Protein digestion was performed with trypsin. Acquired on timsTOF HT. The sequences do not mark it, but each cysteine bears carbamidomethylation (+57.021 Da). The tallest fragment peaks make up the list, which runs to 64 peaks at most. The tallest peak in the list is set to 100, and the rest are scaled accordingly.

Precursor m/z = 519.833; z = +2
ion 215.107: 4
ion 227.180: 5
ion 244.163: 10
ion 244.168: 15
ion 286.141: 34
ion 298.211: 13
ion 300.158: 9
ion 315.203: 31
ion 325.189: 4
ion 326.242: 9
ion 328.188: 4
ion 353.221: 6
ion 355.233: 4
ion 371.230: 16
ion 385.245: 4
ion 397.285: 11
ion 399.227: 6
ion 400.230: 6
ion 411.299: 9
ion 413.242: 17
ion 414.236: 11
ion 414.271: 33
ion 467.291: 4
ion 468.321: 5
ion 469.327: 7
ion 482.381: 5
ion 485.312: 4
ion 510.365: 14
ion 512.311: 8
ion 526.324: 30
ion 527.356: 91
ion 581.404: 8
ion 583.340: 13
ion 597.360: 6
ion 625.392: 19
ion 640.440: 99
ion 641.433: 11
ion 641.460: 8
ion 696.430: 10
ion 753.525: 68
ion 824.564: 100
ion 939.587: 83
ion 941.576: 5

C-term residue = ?
K, that is, lysine.

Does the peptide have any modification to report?
Negative.

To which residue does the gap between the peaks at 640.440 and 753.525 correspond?
A difference of 113.085 is observed; it matches leucine or isoleucine (L/I), residue mass 113.084.

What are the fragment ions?
* 244.163 = y2
* 315.203 = y3
* 414.271 = y4
* 527.356 = y5
* 640.440 = y6
* 753.525 = y7
* 824.564 = y8
* 939.587 = y9
* 215.107 = b2
* 286.141 = b3
* 399.227 = b4
* 512.311 = b5
* 625.392 = b6
* 371.230 = a4
* 298.211 = ALL internal
* 300.158 = DAL internal
* 326.242 = LIV internal
* 411.299 = ALLI internal
* 413.242 = DALL internal

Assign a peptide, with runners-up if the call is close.
VDALLIVAPK
Estimated confidence: very high
Alternatives: none in contention